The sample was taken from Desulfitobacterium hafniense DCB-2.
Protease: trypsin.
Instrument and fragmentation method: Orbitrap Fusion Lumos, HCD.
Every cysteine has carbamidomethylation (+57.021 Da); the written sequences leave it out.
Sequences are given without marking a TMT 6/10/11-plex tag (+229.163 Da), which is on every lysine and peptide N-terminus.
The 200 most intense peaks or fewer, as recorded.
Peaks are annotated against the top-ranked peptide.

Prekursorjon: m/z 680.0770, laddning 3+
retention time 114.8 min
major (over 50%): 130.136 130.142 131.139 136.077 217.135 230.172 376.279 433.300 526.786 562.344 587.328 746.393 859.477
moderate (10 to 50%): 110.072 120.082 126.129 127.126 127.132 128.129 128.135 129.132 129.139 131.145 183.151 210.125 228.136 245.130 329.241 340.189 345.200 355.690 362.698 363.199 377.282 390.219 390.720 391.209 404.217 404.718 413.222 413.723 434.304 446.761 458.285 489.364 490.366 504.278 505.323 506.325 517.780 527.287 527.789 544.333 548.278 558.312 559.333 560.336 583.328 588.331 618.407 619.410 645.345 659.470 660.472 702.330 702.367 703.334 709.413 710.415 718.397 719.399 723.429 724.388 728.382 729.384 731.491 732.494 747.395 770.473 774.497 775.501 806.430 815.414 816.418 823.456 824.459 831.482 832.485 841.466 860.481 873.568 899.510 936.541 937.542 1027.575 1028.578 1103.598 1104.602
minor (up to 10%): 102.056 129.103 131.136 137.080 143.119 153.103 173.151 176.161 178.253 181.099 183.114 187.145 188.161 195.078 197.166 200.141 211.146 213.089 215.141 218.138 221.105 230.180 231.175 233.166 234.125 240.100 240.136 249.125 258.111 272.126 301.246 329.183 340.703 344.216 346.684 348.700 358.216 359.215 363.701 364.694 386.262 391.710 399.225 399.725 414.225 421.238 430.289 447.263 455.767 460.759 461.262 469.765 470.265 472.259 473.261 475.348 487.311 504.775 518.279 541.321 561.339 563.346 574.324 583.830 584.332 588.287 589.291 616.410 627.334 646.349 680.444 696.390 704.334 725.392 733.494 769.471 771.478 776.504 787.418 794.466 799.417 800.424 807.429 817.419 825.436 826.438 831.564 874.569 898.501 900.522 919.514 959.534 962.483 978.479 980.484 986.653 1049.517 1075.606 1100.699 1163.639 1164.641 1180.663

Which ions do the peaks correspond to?
y1 +K (376.279) | y2 +L (489.364) | y4 +GI (659.470) | y5 +D (774.497) | y6 +V (873.568) | y7 +L (986.653) | y8 +N (1100.699) | b1 +D (345.200) | b2 +I (458.285) | b3 +E (587.328) | b4 +H (724.388) | b4(2+) (362.698) | b5 +T (825.436) | b5(2+) (413.222) | b6(2+) +L (469.765) | b7(2+) +N (526.786) | b8(2+) +L (583.328) | b5-H2O(2+) (404.217) | b6-H2O(2+) (460.759) | b7-H2O(2+) (517.780) | b8-H2O(2+) (574.324) | b13-NH3(2+) (823.456) | a2 (430.289) | a3 (559.333) | a4 (696.390) | internal-VDG (272.126) | internal-TLN (329.183) | internal-DGIL (399.225) | immonium E (102.056) | immonium H (110.072) | whole tag (230.172) | tag reporter (126.129) | tag reporter (127.126) | tag reporter (127.132) | tag reporter (128.129) | tag reporter (128.135) | tag reporter (129.132) | tag reporter (129.139) | tag reporter (130.136) | tag reporter (130.142) | tag reporter (131.136) | tag reporter (131.139) | tag reporter (131.145) | whole tag isotope (231.175) | b4(2+) isotope (363.199) | b4(2+) 2nd isotope (363.701) | y1 isotope (377.282) | b5-H2O(2+) isotope (404.718) | b5(2+) isotope (413.723) | b5(2+) 2nd isotope (414.225) | y2 isotope (490.366) | b7-H2O(2+) isotope (518.279) | b7(2+) isotope (527.287) | b7(2+) 2nd isotope (527.789) | a3 isotope (560.336) | a3 2nd isotope (561.339) | b8(2+) isotope (583.830) | b8(2+) 2nd isotope (584.332) | b3 isotope (588.331) | y4 isotope (660.472) | b4 isotope (725.392) | y5 isotope (775.501) | y5 2nd isotope (776.504) | b5 isotope (826.438) | y6 isotope (874.569)

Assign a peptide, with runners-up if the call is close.
DIEHTLNLVDGILK (0.99)